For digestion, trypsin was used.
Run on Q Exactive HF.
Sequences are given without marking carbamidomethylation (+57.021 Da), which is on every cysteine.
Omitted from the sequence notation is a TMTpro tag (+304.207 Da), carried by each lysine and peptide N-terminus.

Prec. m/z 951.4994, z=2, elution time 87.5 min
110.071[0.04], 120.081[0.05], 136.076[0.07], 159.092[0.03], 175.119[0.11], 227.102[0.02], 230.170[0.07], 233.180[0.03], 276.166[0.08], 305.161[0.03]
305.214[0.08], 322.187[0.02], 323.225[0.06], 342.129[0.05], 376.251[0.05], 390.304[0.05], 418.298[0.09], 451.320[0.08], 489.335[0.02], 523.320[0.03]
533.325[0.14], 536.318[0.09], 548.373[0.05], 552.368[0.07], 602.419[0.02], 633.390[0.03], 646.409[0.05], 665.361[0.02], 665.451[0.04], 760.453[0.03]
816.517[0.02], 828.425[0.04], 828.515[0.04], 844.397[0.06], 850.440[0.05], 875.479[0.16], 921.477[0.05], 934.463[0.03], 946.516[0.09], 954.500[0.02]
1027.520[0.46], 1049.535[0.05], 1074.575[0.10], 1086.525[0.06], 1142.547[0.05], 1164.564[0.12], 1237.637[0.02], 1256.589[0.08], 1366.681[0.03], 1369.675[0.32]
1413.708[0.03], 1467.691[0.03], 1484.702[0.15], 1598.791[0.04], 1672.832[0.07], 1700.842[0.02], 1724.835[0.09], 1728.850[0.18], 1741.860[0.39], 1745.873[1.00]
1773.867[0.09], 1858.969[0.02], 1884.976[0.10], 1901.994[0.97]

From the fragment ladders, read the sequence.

For precursor m/z 951.4994 and charge 2+: neutral mass 1900.984 Da.

Starting from water plus a proton (19.018), the y series reads from the C-terminus:
y1 175.119: +156.101 = R
y2 322.187: +147.068 = F
y4 536.318: +214.131 = a gap (could be L/I + T, in either order)
y5 665.361: +129.043 = E
y6 828.425: +163.064 = Y
y8 1027.520: +199.095 = a gap (could be A + Q, in either order)
y9 1142.547: +115.027 = D
y10 1256.589: +114.042 = N
y11 1369.675: +113.086 = L/I
y12 1484.702: +115.027 = D
From the end of the y ladder to the whole peptide (MH+): 417.29 = L/I with the terminal +304.21

Here is the b series, read from the N-terminus and starting from a proton (1.007):
b1 418.298: +417.291 = L/I with the terminal +304.21
b2 533.325: +115.027 = D
b3 646.409: +113.084 = L/I
b4 760.453: +114.044 = N
b5 875.479: +115.026 = D
b6 946.516: +71.037 = A
b7 1074.575: +128.059 = Q
b8 1237.637: +163.062 = Y
b9 1366.681: +129.044 = E

The steps fix LDLNDAQYE[gap 214.131]FR, where a mass stands for residues that they leave open. Read L as L or I.

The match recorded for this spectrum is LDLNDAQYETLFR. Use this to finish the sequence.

214.131 Da is TL, whose residues add up to 214.132.
The peptide's calculated mass is 1900.986 Da.

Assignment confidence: high
Peak identities:
y1 175.12
y2 322.19
y4 536.32
y5 665.36
y6 828.43
y8 1027.52
y9 1142.55
y10 1256.59
y11 1369.68
y12 1484.70
b1 418.30
b2 533.33
b3 646.41
b4 760.45
b5 875.48
b6 946.52
b7 1074.58
b8 1237.64
b9 1366.68
y2-NH3 305.16
a1 390.30
precursor 1901.99
Imm-F 120.08
Imm-Y 136.08
cleaved tag 305.21
Likely co-fragmented peptide: NISCAAQDPEDLSTFAYITK, 3+, precursor 951.49. Ions: y1 451.32, y2 552.37, y3 665.45, y4 828.52, b5 850.44, b6 921.48, b7 1049.54, b8 1164.56